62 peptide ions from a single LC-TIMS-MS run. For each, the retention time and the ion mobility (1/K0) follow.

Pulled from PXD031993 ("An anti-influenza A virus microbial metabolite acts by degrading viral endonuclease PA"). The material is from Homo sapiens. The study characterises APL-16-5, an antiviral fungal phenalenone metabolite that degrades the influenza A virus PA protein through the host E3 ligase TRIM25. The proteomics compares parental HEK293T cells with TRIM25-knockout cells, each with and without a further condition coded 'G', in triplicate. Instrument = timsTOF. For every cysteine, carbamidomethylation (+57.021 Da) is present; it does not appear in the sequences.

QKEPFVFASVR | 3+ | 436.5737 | 39.2 min | 0.816
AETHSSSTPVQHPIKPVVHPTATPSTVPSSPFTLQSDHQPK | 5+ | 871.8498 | 35.0 min | 1.162
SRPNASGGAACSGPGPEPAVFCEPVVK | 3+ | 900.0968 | 41.0 min | 0.977
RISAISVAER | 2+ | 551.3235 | 17.8 min | 0.888
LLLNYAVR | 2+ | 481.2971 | 45.5 min | 0.853
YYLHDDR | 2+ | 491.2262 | 9.7 min | 0.848
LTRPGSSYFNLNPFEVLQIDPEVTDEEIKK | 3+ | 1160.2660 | 81.7 min | 1.128
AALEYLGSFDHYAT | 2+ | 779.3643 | 62.1 min | 1.039
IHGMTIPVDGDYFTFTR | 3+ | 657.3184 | 66.6 min | 0.890
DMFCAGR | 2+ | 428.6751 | 21.1 min | 0.769
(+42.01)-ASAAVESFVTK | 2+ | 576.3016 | 58.9 min | 0.932
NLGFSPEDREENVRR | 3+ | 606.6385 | 19.0 min | 0.870
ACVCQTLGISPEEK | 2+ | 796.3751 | 33.8 min | 1.042
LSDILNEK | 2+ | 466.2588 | 27.0 min | 0.834
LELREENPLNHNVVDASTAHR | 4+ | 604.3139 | 31.8 min | 0.875
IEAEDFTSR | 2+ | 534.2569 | 23.5 min | 0.873
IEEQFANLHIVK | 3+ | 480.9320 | 42.5 min | 0.800
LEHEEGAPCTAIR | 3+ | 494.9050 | 13.4 min | 0.771
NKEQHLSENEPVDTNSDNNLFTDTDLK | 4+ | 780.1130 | 39.4 min | 0.887
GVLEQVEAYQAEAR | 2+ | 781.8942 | 50.8 min | 1.050
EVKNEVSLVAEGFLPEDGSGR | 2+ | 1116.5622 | 61.2 min | 1.237
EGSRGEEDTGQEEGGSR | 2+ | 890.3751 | 6.6 min | 1.032
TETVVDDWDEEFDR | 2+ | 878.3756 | 57.3 min | 1.099
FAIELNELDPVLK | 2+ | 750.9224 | 79.2 min | 1.022
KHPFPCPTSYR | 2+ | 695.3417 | 14.2 min | 0.972
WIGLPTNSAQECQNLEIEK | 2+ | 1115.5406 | 58.0 min | 1.233
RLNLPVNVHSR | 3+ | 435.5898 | 22.7 min | 0.792
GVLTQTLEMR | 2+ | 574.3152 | 43.5 min | 0.912
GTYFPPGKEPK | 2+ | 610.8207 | 16.8 min | 0.963
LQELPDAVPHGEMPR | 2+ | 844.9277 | 38.0 min | 1.092
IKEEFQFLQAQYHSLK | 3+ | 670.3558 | 47.7 min | 0.938
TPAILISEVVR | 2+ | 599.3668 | 60.9 min | 0.949
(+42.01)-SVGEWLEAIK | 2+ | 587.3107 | 49.9 min | 0.910
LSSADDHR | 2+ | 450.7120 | 3.9 min | 0.807
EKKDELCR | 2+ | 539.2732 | 6.0 min | 0.852
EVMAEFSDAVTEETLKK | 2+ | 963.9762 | 51.2 min | 1.237
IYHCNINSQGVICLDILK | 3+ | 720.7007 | 61.2 min | 0.904
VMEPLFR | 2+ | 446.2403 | 42.3 min | 0.799
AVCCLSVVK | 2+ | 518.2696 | 26.4 min | 0.858
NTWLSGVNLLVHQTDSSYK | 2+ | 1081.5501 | 68.1 min | 1.313
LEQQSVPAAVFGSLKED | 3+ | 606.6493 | 60.6 min | 0.929
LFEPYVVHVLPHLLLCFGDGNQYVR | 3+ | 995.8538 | 85.1 min | 1.122
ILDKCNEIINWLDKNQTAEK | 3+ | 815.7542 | 55.1 min | 0.972
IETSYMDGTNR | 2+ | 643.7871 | 18.8 min | 0.939
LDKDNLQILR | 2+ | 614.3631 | 33.1 min | 0.965
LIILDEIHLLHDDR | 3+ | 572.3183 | 68.6 min | 0.877
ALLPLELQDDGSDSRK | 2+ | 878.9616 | 50.2 min | 1.153
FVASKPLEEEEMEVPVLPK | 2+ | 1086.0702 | 57.5 min | 1.232
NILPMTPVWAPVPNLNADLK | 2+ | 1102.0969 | 84.7 min | 1.266
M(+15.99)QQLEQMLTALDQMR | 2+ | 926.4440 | 78.0 min | 1.129
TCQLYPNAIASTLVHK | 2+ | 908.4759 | 52.4 min | 1.218
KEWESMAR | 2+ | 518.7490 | 12.1 min | 0.847
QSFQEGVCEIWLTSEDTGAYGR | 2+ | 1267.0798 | 71.5 min | 1.304
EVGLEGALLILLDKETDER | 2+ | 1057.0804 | 85.9 min | 1.319
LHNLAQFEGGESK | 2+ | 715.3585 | 21.5 min | 0.999
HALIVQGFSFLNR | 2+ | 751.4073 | 62.5 min | 1.041
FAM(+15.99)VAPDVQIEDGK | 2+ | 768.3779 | 40.5 min | 1.028
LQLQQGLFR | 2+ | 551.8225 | 48.3 min | 0.887
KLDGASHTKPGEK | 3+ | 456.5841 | 4.6 min | 0.768
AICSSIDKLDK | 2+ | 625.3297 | 20.9 min | 0.987
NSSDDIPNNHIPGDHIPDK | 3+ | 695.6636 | 22.7 min | 0.881
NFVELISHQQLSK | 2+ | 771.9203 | 48.0 min | 1.094